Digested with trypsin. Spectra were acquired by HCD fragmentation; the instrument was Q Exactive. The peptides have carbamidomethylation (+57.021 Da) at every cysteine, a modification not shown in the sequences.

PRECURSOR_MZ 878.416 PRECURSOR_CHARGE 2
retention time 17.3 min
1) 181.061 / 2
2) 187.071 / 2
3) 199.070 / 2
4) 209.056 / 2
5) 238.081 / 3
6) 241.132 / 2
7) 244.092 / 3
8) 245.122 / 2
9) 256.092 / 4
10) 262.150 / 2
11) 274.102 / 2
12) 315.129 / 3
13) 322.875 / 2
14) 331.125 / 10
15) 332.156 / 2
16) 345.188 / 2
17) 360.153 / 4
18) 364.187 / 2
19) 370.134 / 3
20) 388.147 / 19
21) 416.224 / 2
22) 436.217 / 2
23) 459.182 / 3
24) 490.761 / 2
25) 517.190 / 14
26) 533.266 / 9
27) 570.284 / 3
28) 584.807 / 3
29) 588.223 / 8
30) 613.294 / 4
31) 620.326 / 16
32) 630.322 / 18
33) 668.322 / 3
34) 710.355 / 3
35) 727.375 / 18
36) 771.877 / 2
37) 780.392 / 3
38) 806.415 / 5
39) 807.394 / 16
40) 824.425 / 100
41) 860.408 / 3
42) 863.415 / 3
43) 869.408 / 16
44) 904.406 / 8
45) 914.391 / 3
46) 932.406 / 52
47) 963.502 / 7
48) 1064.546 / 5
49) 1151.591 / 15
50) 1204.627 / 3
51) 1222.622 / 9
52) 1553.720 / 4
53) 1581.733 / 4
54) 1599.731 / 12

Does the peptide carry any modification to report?
Yes, the peptide bears acetylation on the N-terminus.

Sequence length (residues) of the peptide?
Its length is 18 residues.

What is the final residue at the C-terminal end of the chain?
R = arginine.

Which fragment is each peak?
{"y2 +SR": 262.15, "y4 +SS": 436.22, "y5 +P": 533.27, "y6 +P": 630.32, "y7 +P": 727.38, "y8 +P": 824.43, "y9++ +R": 490.76, "y11++ +ST": 584.81, "y12++ +A": 620.33, "b3 +[Acetyl]-SSG": 274.10, "b4 +G": 331.13, "b5 +G": 388.15, "b6 +E": 517.19, "b7 +A": 588.22, "b10 +STR": 932.41, "b17": 1581.73, "y2-NH3": 245.12, "y3-NH3": 332.16, "y6-NH3": 613.29, "y7-NH3": 710.36, "y8-H2O": 806.42, "y8-NH3": 807.39, "y9-NH3": 963.50, "y10-NH3": 1064.55, "y11-NH3": 1151.59, "y12-NH3": 1222.62, "b2-H2O": 199.07, "b3-H2O": 256.09, "b5-H2O": 370.13, "b10-H2O": 914.39, "a5": 360.15, "a10": 904.41, "a17": 1553.72, "precursor-H2O++": 869.41, "int GE": 187.07, "int GGE": 244.09, "int GGEA": 315.13, "int STR": 345.19, "int ASTR": 416.22}

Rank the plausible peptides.
[Acetyl]-SSGGGEASTRPPPPSSSR [high]

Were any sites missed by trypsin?
Missed sites: 0.

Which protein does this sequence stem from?
Cilia- and flagella-associated protein 58 central coiled coil domain-containing protein (LMXM_03_0320, E9AJR6), residues 2 to 19.